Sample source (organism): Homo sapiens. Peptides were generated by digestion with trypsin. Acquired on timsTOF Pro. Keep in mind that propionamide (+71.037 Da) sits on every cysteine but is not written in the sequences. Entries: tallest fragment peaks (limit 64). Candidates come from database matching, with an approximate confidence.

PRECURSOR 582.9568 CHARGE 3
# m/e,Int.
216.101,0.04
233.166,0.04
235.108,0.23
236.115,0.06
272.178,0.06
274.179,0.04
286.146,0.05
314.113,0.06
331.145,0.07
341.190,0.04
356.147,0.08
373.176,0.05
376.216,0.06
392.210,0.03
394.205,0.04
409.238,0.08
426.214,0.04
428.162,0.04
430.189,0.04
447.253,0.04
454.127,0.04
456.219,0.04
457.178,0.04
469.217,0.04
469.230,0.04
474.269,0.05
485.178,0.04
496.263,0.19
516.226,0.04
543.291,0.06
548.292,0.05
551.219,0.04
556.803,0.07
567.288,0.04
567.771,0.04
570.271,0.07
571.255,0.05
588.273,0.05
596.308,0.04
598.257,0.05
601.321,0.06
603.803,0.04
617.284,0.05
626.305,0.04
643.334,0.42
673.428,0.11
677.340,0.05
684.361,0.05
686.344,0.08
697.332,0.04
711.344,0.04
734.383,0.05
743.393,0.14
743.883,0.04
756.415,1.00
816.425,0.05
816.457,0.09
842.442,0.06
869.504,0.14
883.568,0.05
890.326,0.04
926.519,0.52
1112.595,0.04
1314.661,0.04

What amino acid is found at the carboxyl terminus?
Arginine, written R.

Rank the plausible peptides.
DFLGDSWGILFSHPR (0.99)

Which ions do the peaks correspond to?
- a2, 235.11
- y3-NH3, 392.21
- y3, 409.24
- internal-FSHP, 469.22
- y4, 496.26
- y9-NH3 2+, 548.29
- y9 2+, 556.80
- y5-NH3, 626.31
- y5, 643.33
- y12-H2O 2+, 677.34
- y12 2+, 686.34
- y13-NH3 2+, 734.38
- y6, 756.42
- y14 2+, 816.43
- y7, 869.50
- y8, 926.52
- y9, 1112.60
- y11, 1314.66